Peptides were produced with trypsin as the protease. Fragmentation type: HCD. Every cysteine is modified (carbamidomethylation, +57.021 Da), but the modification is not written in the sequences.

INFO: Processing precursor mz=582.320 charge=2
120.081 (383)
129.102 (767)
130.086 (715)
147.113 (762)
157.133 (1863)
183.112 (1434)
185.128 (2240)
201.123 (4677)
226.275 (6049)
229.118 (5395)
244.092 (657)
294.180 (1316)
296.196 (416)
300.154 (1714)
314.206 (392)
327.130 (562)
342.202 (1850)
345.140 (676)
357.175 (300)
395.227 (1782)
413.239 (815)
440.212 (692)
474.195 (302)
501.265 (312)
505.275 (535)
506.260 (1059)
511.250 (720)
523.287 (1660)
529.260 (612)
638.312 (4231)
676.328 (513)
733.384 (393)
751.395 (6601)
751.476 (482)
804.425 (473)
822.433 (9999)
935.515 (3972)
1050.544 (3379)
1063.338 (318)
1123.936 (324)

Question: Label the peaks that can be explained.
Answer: 147.113: y1, 294.180: y2, 395.227: y3, 523.287: y4, 638.312: y5, 751.395: y6, 822.433: y7, 935.515: y8, 1050.544: y9, 229.118: b2, 342.202: b3, 413.239: b4, 129.102: y1-H2O, 130.086: y1-NH3, 505.275: y4-H2O, 506.260: y4-NH3, 733.384: y6-H2O, 804.425: y7-H2O, 201.123: a2, 314.206: a3, 157.133: int. IA-CO, 185.128: int. IA, 244.092: int. DQ, 300.154: int. DIA, 327.130: int. DQT-H2O, 345.140: int. DQT, 357.175: int. LDQ, 120.081: imm(F)

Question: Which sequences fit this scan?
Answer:
  LDIALDQTFK (0.99)

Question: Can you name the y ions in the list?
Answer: y1, y2, y3, y4, y5, y6, y7, y8 and y9.

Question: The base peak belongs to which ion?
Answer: Assignment for m/z 822.433: y7, i.e. the last 7 residues (ALDQTFK), charge 1+.

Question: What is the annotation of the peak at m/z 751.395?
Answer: It is y6 at m/z 751.395: the last 6 residues (LDQTFK), charge 1+.

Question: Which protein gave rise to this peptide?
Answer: Nucleoplasmin-like domain-containing protein (CHLRE_12g551050v5, A0A2K3D658, Chlamydomonas reinhardtii), residues 71 to 80.